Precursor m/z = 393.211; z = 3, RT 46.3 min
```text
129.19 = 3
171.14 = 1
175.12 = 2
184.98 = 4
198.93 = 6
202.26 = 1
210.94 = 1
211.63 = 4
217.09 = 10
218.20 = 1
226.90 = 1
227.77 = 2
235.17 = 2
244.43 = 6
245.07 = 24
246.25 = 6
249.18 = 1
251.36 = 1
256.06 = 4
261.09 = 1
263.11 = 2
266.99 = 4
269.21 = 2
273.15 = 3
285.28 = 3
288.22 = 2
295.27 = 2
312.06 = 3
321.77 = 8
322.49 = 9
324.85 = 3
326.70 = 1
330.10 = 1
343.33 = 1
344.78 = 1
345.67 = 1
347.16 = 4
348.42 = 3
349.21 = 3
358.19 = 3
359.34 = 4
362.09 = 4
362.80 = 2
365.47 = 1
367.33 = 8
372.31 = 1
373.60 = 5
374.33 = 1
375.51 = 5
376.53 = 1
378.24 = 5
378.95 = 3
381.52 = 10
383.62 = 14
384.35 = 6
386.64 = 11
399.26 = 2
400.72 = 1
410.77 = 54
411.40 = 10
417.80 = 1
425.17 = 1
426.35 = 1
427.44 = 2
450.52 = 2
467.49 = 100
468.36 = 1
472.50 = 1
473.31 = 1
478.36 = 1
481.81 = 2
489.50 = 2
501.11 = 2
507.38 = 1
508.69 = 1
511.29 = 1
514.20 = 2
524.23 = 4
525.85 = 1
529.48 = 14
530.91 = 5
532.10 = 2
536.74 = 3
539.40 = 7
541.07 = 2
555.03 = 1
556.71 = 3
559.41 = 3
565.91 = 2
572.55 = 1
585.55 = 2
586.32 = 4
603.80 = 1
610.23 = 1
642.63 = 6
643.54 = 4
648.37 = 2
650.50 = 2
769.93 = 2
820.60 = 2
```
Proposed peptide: KDYQGPGTRR [0.70]; DELGDYLKPK [0.10]
Observed mass: 1176.611 Da
Fragment annotation, taking the likeliest candidate: 175.12: y_1, 217.09: y_3^2, 245.07: y_4^2, 322.49: y_6^2, 386.64: y_7^2, 467.49: y_8^2, 586.32: y_5

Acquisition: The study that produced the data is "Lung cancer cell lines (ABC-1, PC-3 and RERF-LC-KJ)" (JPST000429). Taxon: Homo sapiens. Recorded for this sample: strain: ABC-1; material: cells; health: lung adenocarcinoma. The sample was digested using trypsin. Mass spectrometer LTQ Orbitrap, fragmentation CID. Fragment m/z values are accurate only to about 0.5.